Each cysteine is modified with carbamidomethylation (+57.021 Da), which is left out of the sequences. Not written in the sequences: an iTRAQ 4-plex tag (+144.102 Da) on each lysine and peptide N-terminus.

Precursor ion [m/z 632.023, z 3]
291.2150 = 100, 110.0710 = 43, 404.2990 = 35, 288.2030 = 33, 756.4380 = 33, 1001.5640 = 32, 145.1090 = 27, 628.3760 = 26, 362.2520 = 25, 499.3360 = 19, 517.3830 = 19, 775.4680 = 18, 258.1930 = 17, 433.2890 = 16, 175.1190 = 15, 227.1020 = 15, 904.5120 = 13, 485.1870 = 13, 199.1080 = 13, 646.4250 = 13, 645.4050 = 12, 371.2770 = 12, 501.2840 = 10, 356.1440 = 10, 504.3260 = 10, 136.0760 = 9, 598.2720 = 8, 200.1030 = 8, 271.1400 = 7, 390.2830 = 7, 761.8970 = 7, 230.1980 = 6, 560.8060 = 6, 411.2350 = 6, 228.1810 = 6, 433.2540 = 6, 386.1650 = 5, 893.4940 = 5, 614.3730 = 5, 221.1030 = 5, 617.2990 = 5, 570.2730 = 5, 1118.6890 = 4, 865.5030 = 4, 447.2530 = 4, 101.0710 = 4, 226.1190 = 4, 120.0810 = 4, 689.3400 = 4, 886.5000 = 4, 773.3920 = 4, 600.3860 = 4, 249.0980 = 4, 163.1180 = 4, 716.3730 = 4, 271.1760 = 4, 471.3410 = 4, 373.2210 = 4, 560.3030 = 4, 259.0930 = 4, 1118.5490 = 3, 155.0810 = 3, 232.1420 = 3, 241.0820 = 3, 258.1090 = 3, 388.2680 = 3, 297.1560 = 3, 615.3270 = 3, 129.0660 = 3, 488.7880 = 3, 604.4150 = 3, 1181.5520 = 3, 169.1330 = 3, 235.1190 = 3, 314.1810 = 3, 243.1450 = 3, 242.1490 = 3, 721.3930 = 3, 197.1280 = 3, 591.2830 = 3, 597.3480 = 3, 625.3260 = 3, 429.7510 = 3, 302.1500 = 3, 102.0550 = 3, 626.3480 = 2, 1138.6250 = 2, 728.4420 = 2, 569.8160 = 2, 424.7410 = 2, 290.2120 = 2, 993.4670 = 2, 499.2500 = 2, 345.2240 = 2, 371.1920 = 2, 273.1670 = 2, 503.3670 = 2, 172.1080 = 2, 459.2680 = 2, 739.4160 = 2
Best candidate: LIQEQHPEEELIK, 99%
Modified residues: only the fixed ones
Share of listed intensity explained: 66%
Bonds covered: 12 of 12
Taxon: Mus musculus
Order not shown by the fragments: none
Identified fragments:
ion	m/z
Q immonium	101.0710
E immonium	102.0550
H immonium	110.0710
cleaved tag	145.1090
internal PE-28	199.1080
internal PE	227.1020
a1	230.1980
internal HP	235.1190
internal EE-18	241.0820
internal IQ	242.1490
internal QE	258.1090
b1	258.1930
internal EE	259.0930
y1	291.2150
internal PEE	356.1440
internal IQE	371.1920
b2	371.2770
internal QEQ	386.1650
y2	404.2990
b6^2	447.2530
a3	471.3410
internal PEEE	485.1870
internal IQEQ	499.2500
b3	499.3360
y7^2	501.2840
y3	517.3830
b8^2	560.3030
y8-18^2	560.8060
y8^2	569.8160
internal PEEEL	598.2720
a4	600.3860
y9-17^2	625.3260
precursor-17^3	626.3480
b4	628.3760
y4	646.4250
b10^2	689.3400
a5	728.4420
b5-17	739.4160
b5	756.4380
y5	775.4680
a6	865.5030
y6-18	886.5000
b6	893.4940
y6	904.5120
y7	1001.5640
y8	1138.6250

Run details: Sample organism: Mus musculus. Peptides were produced with trypsin as the protease. The instrument was Q Exactive.